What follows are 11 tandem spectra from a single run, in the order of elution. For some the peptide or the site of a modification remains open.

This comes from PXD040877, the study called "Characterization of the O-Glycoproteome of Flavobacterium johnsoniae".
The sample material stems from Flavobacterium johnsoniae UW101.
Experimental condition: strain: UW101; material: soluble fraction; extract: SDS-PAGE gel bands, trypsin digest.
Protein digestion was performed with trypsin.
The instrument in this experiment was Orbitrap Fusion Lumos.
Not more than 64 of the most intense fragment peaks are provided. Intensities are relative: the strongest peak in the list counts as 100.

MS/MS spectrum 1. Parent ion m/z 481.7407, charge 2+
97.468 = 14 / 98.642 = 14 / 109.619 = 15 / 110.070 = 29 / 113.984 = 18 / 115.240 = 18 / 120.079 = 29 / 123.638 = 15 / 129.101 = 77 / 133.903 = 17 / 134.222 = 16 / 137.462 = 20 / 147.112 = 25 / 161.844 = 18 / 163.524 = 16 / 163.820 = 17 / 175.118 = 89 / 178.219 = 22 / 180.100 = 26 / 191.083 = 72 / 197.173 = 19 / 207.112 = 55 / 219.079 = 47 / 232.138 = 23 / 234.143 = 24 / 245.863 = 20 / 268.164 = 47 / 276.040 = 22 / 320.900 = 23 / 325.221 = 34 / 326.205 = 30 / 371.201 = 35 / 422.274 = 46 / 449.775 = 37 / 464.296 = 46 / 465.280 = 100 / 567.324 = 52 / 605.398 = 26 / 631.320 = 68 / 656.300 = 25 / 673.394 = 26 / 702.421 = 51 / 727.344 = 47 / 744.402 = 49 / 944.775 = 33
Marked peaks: none
Candidate: unassigned

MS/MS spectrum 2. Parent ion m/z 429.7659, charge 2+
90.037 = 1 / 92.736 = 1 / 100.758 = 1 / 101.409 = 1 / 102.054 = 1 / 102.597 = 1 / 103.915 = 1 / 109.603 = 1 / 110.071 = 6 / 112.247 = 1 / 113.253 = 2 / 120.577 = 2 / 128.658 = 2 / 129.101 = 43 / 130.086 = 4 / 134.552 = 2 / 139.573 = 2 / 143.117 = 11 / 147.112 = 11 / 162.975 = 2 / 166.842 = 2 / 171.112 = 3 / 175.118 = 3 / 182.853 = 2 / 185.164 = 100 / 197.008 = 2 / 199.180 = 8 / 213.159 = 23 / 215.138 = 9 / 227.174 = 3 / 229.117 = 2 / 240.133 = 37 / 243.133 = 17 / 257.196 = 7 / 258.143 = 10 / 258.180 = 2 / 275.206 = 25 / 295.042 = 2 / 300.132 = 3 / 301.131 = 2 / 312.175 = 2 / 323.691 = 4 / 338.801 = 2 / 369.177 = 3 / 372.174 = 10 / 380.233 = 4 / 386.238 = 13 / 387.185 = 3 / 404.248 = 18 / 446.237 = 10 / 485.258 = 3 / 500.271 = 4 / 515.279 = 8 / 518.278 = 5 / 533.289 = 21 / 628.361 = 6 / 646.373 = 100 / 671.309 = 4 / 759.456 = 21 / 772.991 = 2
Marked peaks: 646.373 y5, 185.164 a2, 129.101 y1-H2O, 275.206 y2, 213.159 b2, 533.289 y4, 759.456 y6, 404.248 y3, 243.133 internal LE, 386.238 y3-H2O, 147.112 y1, 372.174 internal LEE, 258.143 y4-H2O++, 215.138 internal LE-CO, 515.279 y4-H2O, 199.180 internal IL-CO, 257.196 y2-H2O, 628.361 y5-H2O, 130.086 y1-NH3, 500.271 internal LEEK, 323.691 y5++, 380.233 y6++, 387.185 internal EEK, 485.258 internal ILEE, 369.177 internal EEK-H2O, 227.174 internal IL, 258.180 y2-NH3, 102.054 immonium E
Candidate: VILEEKK, 98%

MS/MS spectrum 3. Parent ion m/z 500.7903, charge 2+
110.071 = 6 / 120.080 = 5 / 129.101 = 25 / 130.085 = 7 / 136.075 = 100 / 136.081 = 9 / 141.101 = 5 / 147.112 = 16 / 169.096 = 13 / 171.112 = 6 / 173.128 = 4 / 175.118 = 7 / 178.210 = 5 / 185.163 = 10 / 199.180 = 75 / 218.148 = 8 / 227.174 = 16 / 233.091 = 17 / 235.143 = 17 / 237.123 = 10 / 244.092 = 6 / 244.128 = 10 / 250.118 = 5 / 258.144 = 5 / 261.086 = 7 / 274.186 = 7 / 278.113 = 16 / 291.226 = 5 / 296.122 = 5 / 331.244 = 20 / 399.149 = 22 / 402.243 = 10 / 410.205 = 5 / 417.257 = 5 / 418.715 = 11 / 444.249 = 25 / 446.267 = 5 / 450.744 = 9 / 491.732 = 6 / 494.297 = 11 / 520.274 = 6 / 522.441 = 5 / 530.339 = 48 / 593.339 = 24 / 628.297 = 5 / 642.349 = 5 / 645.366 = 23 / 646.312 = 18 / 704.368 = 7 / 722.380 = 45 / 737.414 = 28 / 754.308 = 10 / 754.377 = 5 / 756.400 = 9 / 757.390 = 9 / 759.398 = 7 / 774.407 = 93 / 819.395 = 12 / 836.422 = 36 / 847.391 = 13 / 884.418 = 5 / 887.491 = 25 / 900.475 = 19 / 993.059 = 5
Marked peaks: 774.407 y6, 199.180 a2, 530.339 y4, 129.101 y1-H2O, 444.249 y7++, 887.491 y7, 645.366 y5, 227.174 b2, 147.112 y1, 244.128 y2-NH3, 756.400 y6-H2O, 130.085 y1-NH3, 417.257 y3
Candidate: IIEDIRNK, 85%; alternatively LIEDLRNK, 10%
Leucine and isoleucine cannot be told apart here.

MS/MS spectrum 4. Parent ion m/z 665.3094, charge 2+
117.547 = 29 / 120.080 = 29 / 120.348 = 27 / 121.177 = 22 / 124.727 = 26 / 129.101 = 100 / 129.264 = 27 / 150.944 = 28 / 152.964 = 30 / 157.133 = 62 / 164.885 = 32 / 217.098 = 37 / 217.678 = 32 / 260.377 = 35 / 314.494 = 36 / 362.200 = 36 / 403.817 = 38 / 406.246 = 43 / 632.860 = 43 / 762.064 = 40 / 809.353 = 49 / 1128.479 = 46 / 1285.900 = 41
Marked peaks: none
Candidate: none found

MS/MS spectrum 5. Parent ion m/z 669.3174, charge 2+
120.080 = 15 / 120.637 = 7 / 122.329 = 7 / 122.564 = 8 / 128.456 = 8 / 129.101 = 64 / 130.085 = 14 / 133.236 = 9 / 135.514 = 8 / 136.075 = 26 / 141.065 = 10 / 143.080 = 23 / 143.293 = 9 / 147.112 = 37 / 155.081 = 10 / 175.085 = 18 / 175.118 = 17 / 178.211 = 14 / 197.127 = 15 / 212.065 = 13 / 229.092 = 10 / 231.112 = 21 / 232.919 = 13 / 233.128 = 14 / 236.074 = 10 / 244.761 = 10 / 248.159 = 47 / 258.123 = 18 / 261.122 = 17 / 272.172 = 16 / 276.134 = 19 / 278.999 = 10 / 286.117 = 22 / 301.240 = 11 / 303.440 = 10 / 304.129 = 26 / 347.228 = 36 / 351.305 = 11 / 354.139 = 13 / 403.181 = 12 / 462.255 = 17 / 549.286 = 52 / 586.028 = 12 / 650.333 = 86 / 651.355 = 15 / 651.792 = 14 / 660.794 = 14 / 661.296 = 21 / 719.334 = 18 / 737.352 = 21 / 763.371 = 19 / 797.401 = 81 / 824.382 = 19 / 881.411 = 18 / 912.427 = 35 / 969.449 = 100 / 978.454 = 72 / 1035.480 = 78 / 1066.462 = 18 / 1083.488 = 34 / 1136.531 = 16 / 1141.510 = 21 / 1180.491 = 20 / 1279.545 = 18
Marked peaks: none
Candidate: no peptide assigned
A peptide near this m/z would explain some peaks: AANNGDFTSDVTK (2+), giving 143.080 b2, 147.112 y1, 248.159 y2, 347.228 y3, 462.255 y4, 549.286 y5, 650.333 y6, 797.401 y7, 912.427 y8, 969.449 y9, 1083.488 y10

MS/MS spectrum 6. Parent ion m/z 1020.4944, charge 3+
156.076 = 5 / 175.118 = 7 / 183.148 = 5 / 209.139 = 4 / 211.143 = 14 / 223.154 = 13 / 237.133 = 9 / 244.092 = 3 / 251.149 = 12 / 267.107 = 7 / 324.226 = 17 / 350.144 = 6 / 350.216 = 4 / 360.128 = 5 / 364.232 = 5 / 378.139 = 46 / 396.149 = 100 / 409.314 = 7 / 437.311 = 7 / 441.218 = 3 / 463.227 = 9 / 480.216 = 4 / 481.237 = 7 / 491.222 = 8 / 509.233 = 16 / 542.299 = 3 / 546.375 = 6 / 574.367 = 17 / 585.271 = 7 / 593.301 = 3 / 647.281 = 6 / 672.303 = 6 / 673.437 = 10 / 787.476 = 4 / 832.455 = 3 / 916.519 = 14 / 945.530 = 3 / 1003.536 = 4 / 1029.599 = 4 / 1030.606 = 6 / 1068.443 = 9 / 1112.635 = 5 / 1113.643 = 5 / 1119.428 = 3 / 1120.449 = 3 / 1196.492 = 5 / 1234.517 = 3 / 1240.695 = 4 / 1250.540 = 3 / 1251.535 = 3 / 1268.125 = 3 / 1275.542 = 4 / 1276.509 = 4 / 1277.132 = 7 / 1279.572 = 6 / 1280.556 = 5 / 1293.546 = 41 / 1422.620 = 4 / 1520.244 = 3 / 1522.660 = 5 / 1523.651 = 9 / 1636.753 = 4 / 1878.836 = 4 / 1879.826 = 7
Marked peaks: none
Candidate: not identified

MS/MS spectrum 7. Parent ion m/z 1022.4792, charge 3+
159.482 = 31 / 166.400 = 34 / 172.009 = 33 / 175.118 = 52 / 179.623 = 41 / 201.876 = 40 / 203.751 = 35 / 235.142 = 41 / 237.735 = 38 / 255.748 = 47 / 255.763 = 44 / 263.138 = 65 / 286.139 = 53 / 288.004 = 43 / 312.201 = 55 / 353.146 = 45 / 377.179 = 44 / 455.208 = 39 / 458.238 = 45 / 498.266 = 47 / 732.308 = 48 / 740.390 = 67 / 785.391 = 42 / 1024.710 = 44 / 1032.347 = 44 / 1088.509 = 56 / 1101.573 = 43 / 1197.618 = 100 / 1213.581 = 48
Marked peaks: none
Candidate: unknown

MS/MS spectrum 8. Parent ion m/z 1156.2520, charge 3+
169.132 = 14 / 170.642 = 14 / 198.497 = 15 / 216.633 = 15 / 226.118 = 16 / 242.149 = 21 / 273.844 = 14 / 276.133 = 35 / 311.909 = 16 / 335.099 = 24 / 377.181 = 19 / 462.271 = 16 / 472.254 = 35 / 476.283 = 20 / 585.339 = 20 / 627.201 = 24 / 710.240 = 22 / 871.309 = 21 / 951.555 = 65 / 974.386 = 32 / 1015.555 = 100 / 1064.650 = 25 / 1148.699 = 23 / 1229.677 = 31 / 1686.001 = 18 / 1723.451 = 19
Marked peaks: none
Candidate: no confident match

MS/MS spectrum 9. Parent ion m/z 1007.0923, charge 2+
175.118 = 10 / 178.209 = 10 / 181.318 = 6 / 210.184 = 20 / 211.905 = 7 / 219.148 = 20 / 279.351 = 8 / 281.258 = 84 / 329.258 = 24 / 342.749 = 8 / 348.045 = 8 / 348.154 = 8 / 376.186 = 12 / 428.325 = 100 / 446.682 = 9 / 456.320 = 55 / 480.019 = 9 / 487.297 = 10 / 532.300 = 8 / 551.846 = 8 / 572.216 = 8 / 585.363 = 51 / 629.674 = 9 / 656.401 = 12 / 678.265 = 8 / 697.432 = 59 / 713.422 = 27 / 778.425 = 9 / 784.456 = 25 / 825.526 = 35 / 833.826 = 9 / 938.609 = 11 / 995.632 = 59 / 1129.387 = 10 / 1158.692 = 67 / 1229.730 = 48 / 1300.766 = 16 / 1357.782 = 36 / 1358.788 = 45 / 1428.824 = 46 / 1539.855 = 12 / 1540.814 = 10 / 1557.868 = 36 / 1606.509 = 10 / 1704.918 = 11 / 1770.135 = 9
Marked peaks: none
Candidate: no confident match

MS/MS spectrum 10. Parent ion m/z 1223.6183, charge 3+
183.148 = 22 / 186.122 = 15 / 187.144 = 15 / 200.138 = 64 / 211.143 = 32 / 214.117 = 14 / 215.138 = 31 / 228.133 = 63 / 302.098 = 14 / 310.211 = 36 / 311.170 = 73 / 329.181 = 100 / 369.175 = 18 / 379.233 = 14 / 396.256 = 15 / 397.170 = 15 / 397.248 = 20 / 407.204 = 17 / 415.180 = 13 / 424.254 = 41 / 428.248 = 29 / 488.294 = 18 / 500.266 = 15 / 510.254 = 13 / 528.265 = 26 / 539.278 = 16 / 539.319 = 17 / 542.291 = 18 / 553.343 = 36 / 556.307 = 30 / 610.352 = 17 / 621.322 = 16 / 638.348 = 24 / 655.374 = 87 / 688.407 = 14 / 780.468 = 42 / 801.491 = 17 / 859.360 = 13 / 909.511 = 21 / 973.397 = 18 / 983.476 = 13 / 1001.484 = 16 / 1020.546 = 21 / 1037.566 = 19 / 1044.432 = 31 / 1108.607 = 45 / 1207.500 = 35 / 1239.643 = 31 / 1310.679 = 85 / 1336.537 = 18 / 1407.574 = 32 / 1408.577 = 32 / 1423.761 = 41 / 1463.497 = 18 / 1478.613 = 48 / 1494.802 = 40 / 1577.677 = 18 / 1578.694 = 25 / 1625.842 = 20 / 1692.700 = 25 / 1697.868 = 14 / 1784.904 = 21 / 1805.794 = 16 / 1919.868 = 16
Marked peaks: 329.181 b3, 655.374 b6, 1310.679 y13, 311.170 b3-H2O, 200.138 a2, 228.133 b2, 1108.607 y11, 780.468 y8, 424.254 b4-H2O, 1423.761 y14, 1494.802 y15, 553.343 y5, 310.211 internal VPI, 211.143 internal PI, 1239.643 y12, 215.138 internal IT, 556.307 b5, 428.248 internal TLNV, 638.348 b6-NH3, 183.148 internal PI-CO, 909.511 y9, 1020.546 y10-NH3, 1625.842 y16, 1037.566 y10, 539.319 internal PIVSAA, 539.278 b5-NH3, 187.144 internal IT-CO, 186.122 internal NV-CO, 214.117 internal NV
Candidate: NITLNVPIVSAAM(+15.99)DTVTESAMAIAMAQEGGIGVLHK, 85%; alternatively anything else, 15%
Looks chimeric with: EGDLLLLDVAAEYANYSSDMTR (2+), giving 302.098 b3, 407.204 y3, 415.180 b4, 528.265 b5, 859.360 y7, 973.397 y8, 1044.432 y9, 1207.500 y10, 1336.537 y11, 1407.574 y12, 1478.613 y13, 1577.677 y14, 1692.700 y15, 1805.794 y16

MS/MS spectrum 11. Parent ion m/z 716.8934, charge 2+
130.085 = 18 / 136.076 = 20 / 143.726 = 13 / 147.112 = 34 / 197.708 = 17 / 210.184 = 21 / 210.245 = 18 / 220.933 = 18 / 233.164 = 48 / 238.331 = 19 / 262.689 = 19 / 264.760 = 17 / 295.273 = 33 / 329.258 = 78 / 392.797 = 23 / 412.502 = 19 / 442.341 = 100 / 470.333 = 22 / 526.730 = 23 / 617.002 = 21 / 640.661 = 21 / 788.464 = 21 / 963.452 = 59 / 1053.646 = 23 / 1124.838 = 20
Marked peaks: none
Candidate: no reliable match